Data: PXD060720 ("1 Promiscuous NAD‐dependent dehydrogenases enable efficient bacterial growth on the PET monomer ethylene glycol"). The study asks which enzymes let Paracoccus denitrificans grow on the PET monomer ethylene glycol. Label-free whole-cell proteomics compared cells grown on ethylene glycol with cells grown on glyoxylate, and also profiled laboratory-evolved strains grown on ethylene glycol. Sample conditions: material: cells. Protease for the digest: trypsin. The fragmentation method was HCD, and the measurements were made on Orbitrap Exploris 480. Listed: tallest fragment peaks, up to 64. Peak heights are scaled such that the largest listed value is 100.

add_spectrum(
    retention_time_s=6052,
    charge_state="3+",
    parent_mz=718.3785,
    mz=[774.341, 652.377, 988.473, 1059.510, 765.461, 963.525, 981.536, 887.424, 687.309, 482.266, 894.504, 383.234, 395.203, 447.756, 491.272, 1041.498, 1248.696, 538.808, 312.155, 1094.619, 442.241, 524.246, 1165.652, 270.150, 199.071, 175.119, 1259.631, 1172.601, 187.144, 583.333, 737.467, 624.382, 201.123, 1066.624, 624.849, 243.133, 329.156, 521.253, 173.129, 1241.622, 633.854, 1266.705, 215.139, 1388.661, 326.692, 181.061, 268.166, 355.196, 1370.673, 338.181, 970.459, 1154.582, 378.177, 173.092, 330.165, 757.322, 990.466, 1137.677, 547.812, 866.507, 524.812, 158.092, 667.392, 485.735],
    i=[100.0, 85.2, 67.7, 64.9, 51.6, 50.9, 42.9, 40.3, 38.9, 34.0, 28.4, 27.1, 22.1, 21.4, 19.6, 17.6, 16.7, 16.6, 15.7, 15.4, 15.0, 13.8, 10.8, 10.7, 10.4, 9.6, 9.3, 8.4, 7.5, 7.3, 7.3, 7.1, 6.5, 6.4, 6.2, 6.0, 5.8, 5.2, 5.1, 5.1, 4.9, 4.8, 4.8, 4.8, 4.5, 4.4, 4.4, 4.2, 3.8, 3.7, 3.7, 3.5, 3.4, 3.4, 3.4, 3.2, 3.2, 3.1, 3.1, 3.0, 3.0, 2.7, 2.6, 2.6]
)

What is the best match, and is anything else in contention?
RGDLPLIESLATLSYEGYR
Estimated confidence: 0.99

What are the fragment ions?
y6 (774.341) | b6 (652.377) | y8 (988.473) | y9 (1059.510) | b7 (765.461) | b9-H2O (963.525) | b9 (981.536) | y7 (887.424) | y5 (687.309) | b9-H2O++ (482.266) | b8 (894.504) | b7++ (383.234) | y3 (395.203) | b8++ (447.756) | b9++ (491.272) | y9-H2O (1041.498) | b12-H2O (1248.696) | b10-H2O++ (538.808) | int(IES-H2O) (312.155) | b10 (1094.619) | b4 (442.241) | y4 (524.246) | b11 (1165.652) | b5++ (270.150) | y1 (175.119) | y11 (1259.631) | y10 (1172.601) | int(TL-CO) (187.144) | b11++ (583.333) | a7 (737.467) | a6 (624.382) | int(SL) (201.123) | a10 (1066.624) | b12-H2O++ (624.849) | int(IE) (243.133) | b3 (329.156) | y9-H2O++ (521.253) | int(SL-CO) (173.129) | y11-H2O (1241.622) | b12++ (633.854) | b12 (1266.705) | int(TL) (215.139) | y12 (1388.661) | b6++ (326.692) | y2 (338.181) | y8-H2O (970.459) | y10-H2O (1154.582) | y3-NH3 (378.177) | int(AT) (173.092) | int(IES) (330.165) | y6-NH3 (757.322) | b10++ (547.812) | a8 (866.507) | y1-NH3 (158.092) | y8-H2O++ (485.735)

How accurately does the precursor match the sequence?
-1.3 ppm, based on a calculated m/z of 718.3794.

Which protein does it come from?
Lytic murein transglycosylase (Pden_1653, A1B2K6), residues 156 to 174.

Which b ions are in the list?
b3, b4, b5, b6, b7, b8, b9, b10, b11 and b12.